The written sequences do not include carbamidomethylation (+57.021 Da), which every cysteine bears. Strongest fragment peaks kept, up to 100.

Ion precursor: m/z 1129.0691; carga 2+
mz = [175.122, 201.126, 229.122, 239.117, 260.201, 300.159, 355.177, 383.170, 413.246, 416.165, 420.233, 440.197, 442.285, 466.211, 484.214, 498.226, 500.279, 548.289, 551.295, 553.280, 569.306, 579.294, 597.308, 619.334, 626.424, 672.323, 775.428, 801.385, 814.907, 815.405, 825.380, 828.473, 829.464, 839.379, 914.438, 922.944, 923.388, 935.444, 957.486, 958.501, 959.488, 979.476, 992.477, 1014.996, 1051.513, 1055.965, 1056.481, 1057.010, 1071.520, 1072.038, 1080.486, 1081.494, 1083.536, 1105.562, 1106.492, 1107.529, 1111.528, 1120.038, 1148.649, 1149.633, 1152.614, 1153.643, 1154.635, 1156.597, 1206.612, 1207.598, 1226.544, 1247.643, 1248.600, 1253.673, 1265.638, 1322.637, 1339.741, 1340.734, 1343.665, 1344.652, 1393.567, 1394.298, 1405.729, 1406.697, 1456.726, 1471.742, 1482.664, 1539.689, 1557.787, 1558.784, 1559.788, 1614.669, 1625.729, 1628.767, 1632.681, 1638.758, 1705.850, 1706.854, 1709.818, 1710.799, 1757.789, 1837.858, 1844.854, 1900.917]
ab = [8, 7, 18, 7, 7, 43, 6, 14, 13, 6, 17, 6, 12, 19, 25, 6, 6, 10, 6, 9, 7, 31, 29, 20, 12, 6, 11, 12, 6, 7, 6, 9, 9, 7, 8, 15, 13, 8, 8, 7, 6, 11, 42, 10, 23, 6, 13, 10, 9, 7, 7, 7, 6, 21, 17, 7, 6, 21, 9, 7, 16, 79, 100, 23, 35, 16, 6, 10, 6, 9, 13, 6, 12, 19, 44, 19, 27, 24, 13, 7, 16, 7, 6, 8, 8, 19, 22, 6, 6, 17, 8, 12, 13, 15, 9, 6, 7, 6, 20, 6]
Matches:
* DLALSEGDIHTLGCGVAQCLK | firm
Calculated monoisotopic mass: 2256.0879 Da
Precursor error: +15.9 ppm
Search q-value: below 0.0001
Species: Homo sapiens
Precursor neutral mass: 2256.124 Da
Order not shown by the fragments: G7-D8, L20-K21
Assignments: 260.201 -> y2, 420.233 -> y3, 548.289 -> y4, 619.334 -> y5, 775.428 -> y7, 935.444 -> y8, 992.477 -> y9, 1105.562 -> y10, 553.280 -> y10++, 1206.612 -> y11, 1343.665 -> y12, 672.323 -> y12++, 1456.726 -> y13, 1628.767 -> y15, 814.907 -> y15++, 1844.854 -> y17, 922.944 -> y17++, 979.476 -> y18++, 1014.996 -> y19++, 1071.520 -> y20++, 229.122 -> b2, 300.159 -> b3, 413.246 -> b4, 500.279 -> b5, 914.438 -> b9, 1051.513 -> b10, 1265.638 -> b12, 1322.637 -> b13, 1482.664 -> b14, 1539.689 -> b15, 1638.758 -> b16, 1709.818 -> b17, 1837.858 -> b18, 1247.643 -> b12-H2O, 201.126 -> a2, 1120.038 -> precursor-H2O++, 815.405 -> y15++ M+1

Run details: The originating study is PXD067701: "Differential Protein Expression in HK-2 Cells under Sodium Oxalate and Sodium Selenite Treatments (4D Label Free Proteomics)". Species: Homo sapiens. Recorded for this sample: strain: HK-2; material: cells; treatment: sodium oxalate. Protein digestion was performed with trypsin. Instrument: Q Exactive; fragmentation: HCD.